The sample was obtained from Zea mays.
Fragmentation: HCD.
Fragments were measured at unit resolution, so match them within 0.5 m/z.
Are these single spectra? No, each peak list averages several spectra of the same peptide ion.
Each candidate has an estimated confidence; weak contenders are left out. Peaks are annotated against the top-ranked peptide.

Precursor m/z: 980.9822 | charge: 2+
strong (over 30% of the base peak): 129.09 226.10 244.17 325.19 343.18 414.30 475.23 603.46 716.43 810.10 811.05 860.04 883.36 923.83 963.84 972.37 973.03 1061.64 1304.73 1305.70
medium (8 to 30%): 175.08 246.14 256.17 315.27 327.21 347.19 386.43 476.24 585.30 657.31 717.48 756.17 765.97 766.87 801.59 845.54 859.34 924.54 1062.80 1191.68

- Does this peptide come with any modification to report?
  None.

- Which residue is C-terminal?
  The residue is arginine (R).

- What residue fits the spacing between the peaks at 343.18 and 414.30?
  It works out to 71.12, which fits alanine (A) (residue mass 71.04).

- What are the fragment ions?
  175.08 y1, 246.14 y2, 347.19 y3, 475.23 y4, 603.46 y5, 716.43 y6, 845.54 y7, 1061.64 y9, 1304.73 y11, 810.10 y14^2, 859.34 y15^2, 923.83 y16^2, 244.17 b2, 343.18 b3, 414.30 b4, 657.31 b6, 585.30 y5-H2O, 226.10 b2-H2O, 325.19 b3-H2O, 315.27 a3, 972.37 p-H2O^2, 717.48 y6 iso1, 1062.80 y9 iso1

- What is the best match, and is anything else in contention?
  {"DKVAQDNESEELKQTAR": 0.99}

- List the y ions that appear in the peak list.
  y1, y2, y3, y4, y5, y6, y7, y9, y11, y14, y15 and y16.

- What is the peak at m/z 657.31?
  m/z 657.31, ion b6, the first 6 residues (DKVAQD), charge 1+.

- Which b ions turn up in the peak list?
  b2, b3, b4 and b6.